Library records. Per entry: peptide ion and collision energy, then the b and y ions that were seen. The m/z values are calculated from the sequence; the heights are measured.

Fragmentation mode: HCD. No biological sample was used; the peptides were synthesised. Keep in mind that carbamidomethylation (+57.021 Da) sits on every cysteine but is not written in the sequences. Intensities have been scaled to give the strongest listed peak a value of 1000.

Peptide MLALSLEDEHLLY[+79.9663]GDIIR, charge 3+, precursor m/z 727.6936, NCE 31
175.1190 : 140 y1 | 245.1318 : 560 b2 | 316.1689 : 610 b3 | 401.2871 : 140 y3 | 573.3355 : 110 y5 | 590.2997 : 110 y9^2+ |
712.3345 : 80 y11^2+ | 816.3652 : 260 y6 | 833.3978 : 300 y13^2+ | 876.9138 : 1000 y14^2+ | 929.4492 : 440 y7 | 933.4559 : 590 y15^2+ |
968.9744 : 980 y16^2+ | 1025.5165 : 140 y17^2+ | 1042.5333 : 360 y8

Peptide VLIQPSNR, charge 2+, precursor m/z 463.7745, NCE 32
175.1190 : 50 y1 | 213.1598 : 440 b2 | 237.1270 : 30 y4^2+ | 289.1619 : 20 y2 | 326.2438 : 40 b3 | 376.1939 : 30 y3 |
473.2467 : 1000 y4 | 601.3052 : 370 y5 | 714.3893 : 550 y6 | 827.4734 : 70 y7

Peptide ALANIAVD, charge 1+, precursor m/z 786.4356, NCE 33
185.1284 : 440 b2 | 233.1132 : 70 y2 | 256.1656 : 360 b3 | 304.1503 : 30 y3 | 370.2085 : 1000 b4 | 483.2926 : 440 b5 |
554.3297 : 190 b6 | 653.3981 : 60 b7

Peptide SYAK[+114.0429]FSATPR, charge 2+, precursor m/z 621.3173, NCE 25
175.1190 : 20 y1 | 251.1026 : 240 b2 | 272.1717 : 290 y2 | 322.1397 : 120 b3 | 373.2194 : 210 y3 | 444.2565 : 130 y4 |
460.7511 : 260 y7^2+ | 496.2696 : 780 y8^2+ | 531.2885 : 470 y5 | 564.2776 : 550 b4 | 577.8013 : 110 y9^2+ | 678.3569 : 1000 y6 |
711.3461 : 140 b5 | 798.3781 : 50 b6 | 869.4152 : 90 b7 | 920.4948 : 290 y7 | 970.4629 : 130 b8 | 991.5320 : 440 y8

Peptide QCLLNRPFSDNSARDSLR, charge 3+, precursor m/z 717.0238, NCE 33
175.1190 : 545 y1 | 289.0965 : 136 b2 | 375.2350 : 364 y3 | 402.1806 : 45 b3 | 459.7412 : 1000 y8^2+ | 490.2620 : 91 y4 |
682.8313 : 318 y12^2+ | 752.3541 : 91 b13^2+ | 830.4047 : 91 b14^2+ | 874.4454 : 45 y15^2+ | 887.9181 : 182 b15^2+ | 987.9761 : 136 b17^2+ |
1231.5889 : 227 b10